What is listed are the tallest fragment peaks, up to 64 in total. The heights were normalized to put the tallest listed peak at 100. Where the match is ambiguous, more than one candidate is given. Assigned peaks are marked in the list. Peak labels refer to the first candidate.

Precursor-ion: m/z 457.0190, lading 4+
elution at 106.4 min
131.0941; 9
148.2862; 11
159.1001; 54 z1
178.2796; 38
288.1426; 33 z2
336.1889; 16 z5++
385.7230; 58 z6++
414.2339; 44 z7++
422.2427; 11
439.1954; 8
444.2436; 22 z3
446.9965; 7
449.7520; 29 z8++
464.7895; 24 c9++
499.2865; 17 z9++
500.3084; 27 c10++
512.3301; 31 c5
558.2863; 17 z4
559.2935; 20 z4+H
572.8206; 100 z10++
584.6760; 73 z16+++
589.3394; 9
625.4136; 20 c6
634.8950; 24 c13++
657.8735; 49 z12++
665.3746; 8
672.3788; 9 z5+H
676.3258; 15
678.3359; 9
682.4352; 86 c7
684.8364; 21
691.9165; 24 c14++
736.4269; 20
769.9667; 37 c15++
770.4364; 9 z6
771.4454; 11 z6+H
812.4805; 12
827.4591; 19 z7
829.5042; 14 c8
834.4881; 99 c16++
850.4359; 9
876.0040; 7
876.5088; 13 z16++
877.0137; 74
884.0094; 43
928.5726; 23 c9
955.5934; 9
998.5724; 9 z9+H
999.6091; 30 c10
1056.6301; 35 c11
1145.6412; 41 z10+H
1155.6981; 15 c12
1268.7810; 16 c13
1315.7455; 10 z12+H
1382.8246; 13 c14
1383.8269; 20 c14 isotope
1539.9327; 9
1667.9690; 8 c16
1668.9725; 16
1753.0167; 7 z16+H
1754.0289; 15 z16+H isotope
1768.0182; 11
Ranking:
1. GAPLRLGFVAGVINRER (prob. 99%)
Modified residues: none | Theoretical neutral mass: 1824.0482 Da | Precursor error: -0.7 ppm | Cleavages seen: 13 of 16 | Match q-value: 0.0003 | Protein match: V-type proton ATPase 116 kDa subunit a 1 (Atp6v0a1, Q9Z1G4) | Observed mass: 1824.047 Da | Residues the ladder does not order: A2-R5

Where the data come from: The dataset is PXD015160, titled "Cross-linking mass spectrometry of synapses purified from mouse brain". Source species: Mus musculus. Synaptosomes cross-linked with 1 mM DSSO, urea denaturation, DTT/iodoacetamide, Lys-C and trypsin digestion, C18 desalting, SCX fractionation; C18 reversed-phase LC, Orbitrap Fusion CID-MS2-MS3-ETD-MS2. Sample conditions: material: hippocampal synaptosomes; treatment: DSSO cross-linking. Proteolytic enzyme: trypsin. Mass spectrometer: LTQ Orbitrap. Fragmentation method: ETD.